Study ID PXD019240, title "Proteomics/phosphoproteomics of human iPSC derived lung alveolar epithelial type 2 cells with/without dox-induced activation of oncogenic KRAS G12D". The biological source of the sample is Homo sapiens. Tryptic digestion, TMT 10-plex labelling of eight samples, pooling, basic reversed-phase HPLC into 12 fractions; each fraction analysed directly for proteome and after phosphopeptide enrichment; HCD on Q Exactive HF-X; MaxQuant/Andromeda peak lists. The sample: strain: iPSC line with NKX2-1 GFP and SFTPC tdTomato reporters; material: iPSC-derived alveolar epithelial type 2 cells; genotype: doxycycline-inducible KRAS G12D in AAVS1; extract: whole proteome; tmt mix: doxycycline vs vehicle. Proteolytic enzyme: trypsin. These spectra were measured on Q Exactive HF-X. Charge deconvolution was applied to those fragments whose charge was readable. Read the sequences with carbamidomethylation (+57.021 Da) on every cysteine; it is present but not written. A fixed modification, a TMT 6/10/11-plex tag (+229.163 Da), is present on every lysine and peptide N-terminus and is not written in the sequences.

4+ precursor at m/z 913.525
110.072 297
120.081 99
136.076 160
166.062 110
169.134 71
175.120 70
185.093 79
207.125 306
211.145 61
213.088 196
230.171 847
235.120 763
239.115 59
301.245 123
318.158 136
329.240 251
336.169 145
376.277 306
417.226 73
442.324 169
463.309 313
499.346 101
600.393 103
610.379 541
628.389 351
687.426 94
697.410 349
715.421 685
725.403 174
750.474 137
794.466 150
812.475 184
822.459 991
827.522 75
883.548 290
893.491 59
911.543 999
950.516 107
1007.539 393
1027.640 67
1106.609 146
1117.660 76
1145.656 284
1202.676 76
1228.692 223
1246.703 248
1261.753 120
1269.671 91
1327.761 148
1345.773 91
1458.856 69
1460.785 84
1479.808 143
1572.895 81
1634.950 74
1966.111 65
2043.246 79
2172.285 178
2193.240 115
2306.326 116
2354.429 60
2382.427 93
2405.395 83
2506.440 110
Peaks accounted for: y1 (376.277), y2 (463.309), y3 (610.379), y4 (725.403), y5 (822.459), y6 (893.491), y7 (950.516), y8 (1007.539), y9 (1106.609), y10 (1269.671), y12 (1479.808), y14 (1966.111), y16 (2193.240), y17 (2306.326), y18 (2405.395), y19 (2506.440), b1 (329.240), b2 (442.324), b3 (499.346), b4 (628.389), b5 (715.421), b6 (812.475), b7 (911.543), b9 (1145.656), b10 (1246.703), b11 (1345.773), b12 (1458.856), b13 (1572.895), b15 (2043.246), b16 (2172.285), b18 (2382.427), b5-H2O (697.410), b6-H2O (794.466), b10-H2O (1228.692), b11-H2O (1327.761), a1 (301.245), a4 (600.393), a5 (687.426), a7 (883.548), a9 (1117.660), a18 (2354.429), int(SP) (185.093), int(PH-CO) (207.125), int(PL) (211.145), int(PD) (213.088), int(PH) (235.120), int(HT) (239.115), int(PHT-H2O) (318.158), int(PHT) (336.169), immonium H (110.072), immonium F (120.081), immonium Y (136.076), whole tag (230.171)
Leading candidate: VLGESPVPHTVLNLKEPLYVGGAPDFSK (very high, 99%)
Modified residues: only the fixed ones; Elemental formula: C161[13C]12H275N36[15N]3O46; Monoisotopic mass: 3650.0692 Da; Matched intensity: 93%; Bonds covered: 25 of 27; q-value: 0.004; From protein: Isoform 6 of Agrin (AGRN, O00468-6); Taxon: Homo sapiens